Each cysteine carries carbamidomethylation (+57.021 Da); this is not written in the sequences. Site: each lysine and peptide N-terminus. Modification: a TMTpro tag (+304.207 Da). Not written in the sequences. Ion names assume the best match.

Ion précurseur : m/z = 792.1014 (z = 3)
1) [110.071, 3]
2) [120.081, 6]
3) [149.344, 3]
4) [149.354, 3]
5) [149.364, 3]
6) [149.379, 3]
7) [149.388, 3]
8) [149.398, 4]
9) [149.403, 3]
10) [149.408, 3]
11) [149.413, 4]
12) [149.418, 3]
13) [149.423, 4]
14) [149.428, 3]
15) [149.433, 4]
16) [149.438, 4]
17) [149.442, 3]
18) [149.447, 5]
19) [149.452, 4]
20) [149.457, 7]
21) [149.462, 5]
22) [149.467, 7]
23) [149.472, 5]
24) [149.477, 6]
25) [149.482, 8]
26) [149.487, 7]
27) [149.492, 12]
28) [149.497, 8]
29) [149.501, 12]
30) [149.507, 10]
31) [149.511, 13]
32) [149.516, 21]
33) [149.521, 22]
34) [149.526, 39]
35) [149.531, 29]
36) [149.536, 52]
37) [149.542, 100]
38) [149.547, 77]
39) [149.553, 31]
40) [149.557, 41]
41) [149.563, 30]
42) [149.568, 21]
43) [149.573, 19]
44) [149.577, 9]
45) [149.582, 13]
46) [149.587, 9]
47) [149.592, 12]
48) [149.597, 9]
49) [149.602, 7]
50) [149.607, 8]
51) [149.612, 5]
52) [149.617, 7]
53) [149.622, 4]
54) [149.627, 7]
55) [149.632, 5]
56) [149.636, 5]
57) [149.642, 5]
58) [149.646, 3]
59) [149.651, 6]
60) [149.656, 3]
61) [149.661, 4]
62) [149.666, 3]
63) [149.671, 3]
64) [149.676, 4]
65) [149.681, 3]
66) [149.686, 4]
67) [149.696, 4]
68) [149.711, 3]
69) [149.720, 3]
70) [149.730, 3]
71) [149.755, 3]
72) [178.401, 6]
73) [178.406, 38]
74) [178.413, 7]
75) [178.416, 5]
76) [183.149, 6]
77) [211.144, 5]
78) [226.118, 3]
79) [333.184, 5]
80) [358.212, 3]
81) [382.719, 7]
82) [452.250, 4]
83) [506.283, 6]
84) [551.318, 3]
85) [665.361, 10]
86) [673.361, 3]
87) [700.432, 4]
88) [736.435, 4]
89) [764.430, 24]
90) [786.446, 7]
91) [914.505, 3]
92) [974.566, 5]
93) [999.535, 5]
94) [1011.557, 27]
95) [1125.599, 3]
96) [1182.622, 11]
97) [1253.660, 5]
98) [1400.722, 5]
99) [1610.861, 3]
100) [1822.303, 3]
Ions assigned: y5 = 673.361; y6 +L = 786.446; y7 +Q = 914.505; y8 +P = 1011.557; y8^2+ = 506.283; y9 +N = 1125.599; y10 +G = 1182.622; y11 +A = 1253.660; y12 +F = 1400.722; y14 +PL = 1610.861; b1 +M[Oxidation] = 452.250; b2 +V = 551.318; b3 +N = 665.361; b4 +V = 764.430; b6 +PL = 974.566; b4-CH4SO = 700.432; a4 = 736.435; imm F = 120.081
Candidates:
1. M[Oxidation]VNVPLFAGNPQLQEQLR - 90%
Explained intensity: 13% | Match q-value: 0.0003 | Protein: Ubiquilin-4 (UBQLN4, Q9NRR5) | Residues: 424-441 | Species: Homo sapiens | Observed mass: 2373.282 Da | Termini: one end was not made by the enzyme | Order taken from the database: P5-L6, Q14-R18

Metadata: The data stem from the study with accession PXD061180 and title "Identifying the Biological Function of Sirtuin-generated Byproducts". Material from Homo sapiens was analysed. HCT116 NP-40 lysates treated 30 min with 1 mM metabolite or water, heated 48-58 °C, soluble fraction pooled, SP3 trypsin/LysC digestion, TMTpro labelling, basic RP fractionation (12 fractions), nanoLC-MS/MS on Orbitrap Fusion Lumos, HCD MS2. The sample: strain: HCT116; material: cell lysate; extract: soluble fraction after 48-58 °C heat gradient; multiplexed treatments: water control, O-acetyl-ADP-ribose, ADP-ribose, nicotinamide, NAD, AMP (1 mM each). Proteins were cut into peptides with trypsin. Which instrument and fragmentation? Orbitrap Fusion Lumos and HCD.